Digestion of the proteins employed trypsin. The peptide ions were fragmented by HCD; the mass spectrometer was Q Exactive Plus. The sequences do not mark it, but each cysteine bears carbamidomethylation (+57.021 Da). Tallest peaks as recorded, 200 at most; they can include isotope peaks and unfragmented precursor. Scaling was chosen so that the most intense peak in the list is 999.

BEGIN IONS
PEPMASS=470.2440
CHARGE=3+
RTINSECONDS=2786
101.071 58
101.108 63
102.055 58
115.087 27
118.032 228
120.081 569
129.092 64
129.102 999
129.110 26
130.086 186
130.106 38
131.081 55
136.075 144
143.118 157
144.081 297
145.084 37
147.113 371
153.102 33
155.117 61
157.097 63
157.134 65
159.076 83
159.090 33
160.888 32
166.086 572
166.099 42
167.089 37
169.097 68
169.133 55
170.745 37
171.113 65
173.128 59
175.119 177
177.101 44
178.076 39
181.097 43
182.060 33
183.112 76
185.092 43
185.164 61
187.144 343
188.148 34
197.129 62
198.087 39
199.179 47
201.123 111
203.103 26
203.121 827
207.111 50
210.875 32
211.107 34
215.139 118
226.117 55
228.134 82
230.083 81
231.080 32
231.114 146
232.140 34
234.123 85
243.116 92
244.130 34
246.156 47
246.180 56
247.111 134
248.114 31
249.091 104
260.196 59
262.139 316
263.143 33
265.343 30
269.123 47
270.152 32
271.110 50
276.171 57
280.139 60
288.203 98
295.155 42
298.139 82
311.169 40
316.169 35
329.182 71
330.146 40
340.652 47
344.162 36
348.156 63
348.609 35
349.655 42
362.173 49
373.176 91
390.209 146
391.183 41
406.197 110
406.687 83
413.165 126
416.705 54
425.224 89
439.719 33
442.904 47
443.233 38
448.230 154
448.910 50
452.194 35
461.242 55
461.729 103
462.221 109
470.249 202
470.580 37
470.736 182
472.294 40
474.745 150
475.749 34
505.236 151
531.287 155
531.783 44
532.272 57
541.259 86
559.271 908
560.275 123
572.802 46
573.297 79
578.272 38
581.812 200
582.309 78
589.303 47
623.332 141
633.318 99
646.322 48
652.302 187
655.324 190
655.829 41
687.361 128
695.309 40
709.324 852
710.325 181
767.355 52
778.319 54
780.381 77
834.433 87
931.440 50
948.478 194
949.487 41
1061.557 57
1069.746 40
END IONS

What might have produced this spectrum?
VM[Oxidation]TLNFKPAEDK
Estimated confidence: high

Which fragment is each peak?
- 147.113: y1
- 262.139: y2
- 391.183: y3
- 462.221: y4
- 559.271: y5
- 280.139: y5++
- 687.361: y6
- 834.433: y7
- 948.478: y8
- 474.745: y8++
- 1061.557: y9
- 531.287: y9++
- 581.812: y10++
- 655.324: y11++
- 247.111: b2
- 348.156: b3
- 461.242: b4
- 129.102: y1-H2O
- 130.086: y1-NH3
- 244.130: y2-H2O
- 373.176: y3-H2O
- 541.259: y5-H2O
- 931.440: y8-NH3
- 572.802: y10-H2O++
- 573.297: y10-NH3++
- 646.322: y11-H2O++
- 183.112: b2-CH4SO
- 330.146: b3-H2O
- 448.910: parent-CH4SO+++
- 298.139: internal-PAE
- 311.169: internal-TLN-H2O
- 329.182: internal-TLN
- 344.162: internal-M[Oxidation]TL-H2O
- 362.173: internal-M[Oxidation]TL
- 413.165: internal-PAED
- 101.108: Imm-K
- 102.055: Imm-E
- 120.081: Imm-F
- 130.106: y1-H2O isotope
- 248.114: b2 isotope
- 263.143: y2 isotope
- 531.783: y9++ isotope
- 560.275: y5 isotope
- 582.309: y10++ isotope
- 655.829: y11++ isotope
- 949.487: y8 isotope

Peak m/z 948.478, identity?
The ion y8 gives the peak at m/z 948.478; it corresponds to the last 8 residues (NFKPAEDK), charge 1+.